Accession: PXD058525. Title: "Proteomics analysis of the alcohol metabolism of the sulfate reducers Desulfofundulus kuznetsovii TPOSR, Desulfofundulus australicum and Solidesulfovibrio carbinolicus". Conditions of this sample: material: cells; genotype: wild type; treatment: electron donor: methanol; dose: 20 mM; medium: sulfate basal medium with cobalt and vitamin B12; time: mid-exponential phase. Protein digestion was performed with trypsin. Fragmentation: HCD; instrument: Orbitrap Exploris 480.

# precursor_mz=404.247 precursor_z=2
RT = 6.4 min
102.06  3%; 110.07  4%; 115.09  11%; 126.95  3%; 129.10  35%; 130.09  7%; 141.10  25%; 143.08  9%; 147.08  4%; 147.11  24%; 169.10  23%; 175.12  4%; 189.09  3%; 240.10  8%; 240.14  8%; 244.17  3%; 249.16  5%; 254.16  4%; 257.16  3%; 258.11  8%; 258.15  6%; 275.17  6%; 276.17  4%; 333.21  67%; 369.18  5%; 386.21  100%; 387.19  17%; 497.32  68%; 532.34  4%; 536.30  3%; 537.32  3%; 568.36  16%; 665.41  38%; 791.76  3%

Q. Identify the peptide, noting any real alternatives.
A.
  AAPAPRPK | 0.99

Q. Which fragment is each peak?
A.
- y(1) +K, 147.11
- y(2) +P, 244.17
- y(4) +PR, 497.32
- y(4)++, 249.16
- y(5) +A, 568.36
- y(6) +P, 665.41
- y(6)++, 333.21
- b(2) +AA, 143.08
- b(3) +P, 240.14
- y(1)-H2O, 129.10
- y(1)-NH3, 130.09
- y(5)-NH3++, 276.17
- a(2), 115.09
- int AP-CO, 141.10
- int AP, 169.10
- int PR, 254.16

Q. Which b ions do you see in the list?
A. b2 and b3.

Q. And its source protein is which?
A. Tetratricopeptide repeat protein (C3Y92_02585, A0A4P6HGI8, Solidesulfovibrio carbinolicus), residues 189 to 196.

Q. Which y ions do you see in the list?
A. y1, y2, y4, y5 and y6.

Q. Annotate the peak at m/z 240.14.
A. The peak at m/z 240.14 is assigned to b(3), which represents the first 3 residues (AAP), charge 1+.